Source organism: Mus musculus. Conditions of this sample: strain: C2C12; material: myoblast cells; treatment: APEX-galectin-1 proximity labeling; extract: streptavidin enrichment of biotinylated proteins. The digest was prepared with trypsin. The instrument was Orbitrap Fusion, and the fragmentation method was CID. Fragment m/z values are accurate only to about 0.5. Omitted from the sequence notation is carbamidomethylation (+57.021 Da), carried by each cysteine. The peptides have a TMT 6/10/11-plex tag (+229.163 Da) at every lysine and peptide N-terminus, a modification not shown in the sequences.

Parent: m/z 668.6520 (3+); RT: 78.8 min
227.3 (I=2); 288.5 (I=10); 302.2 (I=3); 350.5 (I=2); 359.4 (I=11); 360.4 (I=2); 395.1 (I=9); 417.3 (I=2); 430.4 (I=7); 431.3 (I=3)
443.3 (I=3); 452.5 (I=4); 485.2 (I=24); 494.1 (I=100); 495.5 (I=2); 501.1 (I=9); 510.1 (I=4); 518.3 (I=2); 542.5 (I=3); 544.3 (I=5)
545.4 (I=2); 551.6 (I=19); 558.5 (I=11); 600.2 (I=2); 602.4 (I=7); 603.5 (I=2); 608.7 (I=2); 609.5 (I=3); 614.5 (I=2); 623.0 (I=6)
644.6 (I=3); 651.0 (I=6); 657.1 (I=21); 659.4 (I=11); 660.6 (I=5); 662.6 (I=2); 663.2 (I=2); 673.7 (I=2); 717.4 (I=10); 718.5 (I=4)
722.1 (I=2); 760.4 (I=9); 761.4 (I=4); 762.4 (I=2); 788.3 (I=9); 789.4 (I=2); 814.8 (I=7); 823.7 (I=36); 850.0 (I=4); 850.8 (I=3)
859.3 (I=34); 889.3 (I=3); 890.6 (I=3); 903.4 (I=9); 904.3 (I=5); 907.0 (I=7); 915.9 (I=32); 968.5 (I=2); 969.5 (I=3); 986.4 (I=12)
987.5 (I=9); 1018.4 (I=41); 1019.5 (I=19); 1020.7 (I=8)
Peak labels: 494.1 -> y(9)++, 1018.4 -> b(8), 823.7 -> b(14)++, 859.3 -> b(15)++, 915.9 -> b(16)++, 485.2 -> y(9)-NH3++ or y(9)-H2O++, 1019.5 -> b(8) 13C, 551.6 -> y(10)++, 986.4 -> y(9), 359.4 -> y(3) or b(5)++, 659.4 -> y(6), 558.5 -> b(9)++, 717.4 -> b(5), 760.4 -> y(7), 903.4 -> b(7), 987.5 -> y(9) 13C, 501.1 -> b(3), 602.4 -> b(4), 544.3 -> y(5), 660.6 -> y(6) 13C, 904.3 -> b(7) 13C, 761.4 -> y(7) 13C, 718.5 -> b(5) 13C, 889.3 -> y(8), 969.5 -> y(9)-NH3, 603.5 -> b(4) 13C, 545.4 -> y(5) 13C
Top candidate: AEATDADDPETDNAALR
How sure: near certain, 99%
Bond coverage: 12 of 16; Taxon: Mus musculus; Order not fixed by the main ion series: A1-A3, A6-D7, N13-A14